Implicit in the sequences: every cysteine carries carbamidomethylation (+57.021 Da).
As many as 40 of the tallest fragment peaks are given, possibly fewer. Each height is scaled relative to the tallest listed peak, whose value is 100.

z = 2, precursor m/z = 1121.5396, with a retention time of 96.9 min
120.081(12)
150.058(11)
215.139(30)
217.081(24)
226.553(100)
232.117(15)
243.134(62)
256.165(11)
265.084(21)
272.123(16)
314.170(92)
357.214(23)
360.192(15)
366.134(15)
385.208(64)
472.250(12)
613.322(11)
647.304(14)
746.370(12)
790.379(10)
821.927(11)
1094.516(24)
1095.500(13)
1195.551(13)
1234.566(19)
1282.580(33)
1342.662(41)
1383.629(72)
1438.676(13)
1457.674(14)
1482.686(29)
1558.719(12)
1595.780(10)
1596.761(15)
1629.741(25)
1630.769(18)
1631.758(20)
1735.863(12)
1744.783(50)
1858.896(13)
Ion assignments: 150.058 y1; 265.084 y2; 366.134 y3; 1094.516 y9; 1195.551 y10; 1282.580 y11; 1383.629 y12; 1482.686 y13; 1629.741 y14; 1744.783 y15; 243.134 b2; 314.170 b3; 385.208 b4; 613.322 b6; 215.139 a2; 357.214 a4; 217.081 int. TD; 256.165 int. AAI; 272.123 int. EAA; 120.081 imm(F)
Potential peptides:
1) IEAAIDFVTSTGRECLITDM 0.99
Modifications: only the fixed ones
Molecular formula: C95H156N24O34S2
Calculated mass: 2241.0657 Da
Error: -0.5 ppm
Matched intensity: 62%
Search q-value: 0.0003
From protein: Carbamate kinase (Ferpe_2062, H9UF15)
Location: 275-294
Organism: Fervidobacterium pennivorans
Termini: one end was not made by the enzyme
Residues whose order the peaks leave open: I1-E2, G12-I17

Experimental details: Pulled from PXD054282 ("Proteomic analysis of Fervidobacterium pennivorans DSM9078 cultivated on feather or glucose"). Sampled organism(s): Fervidobacterium pennivorans DSM 9078. The proteins had been digested by trypsin. Analysis was carried out on Orbitrap Exploris 480.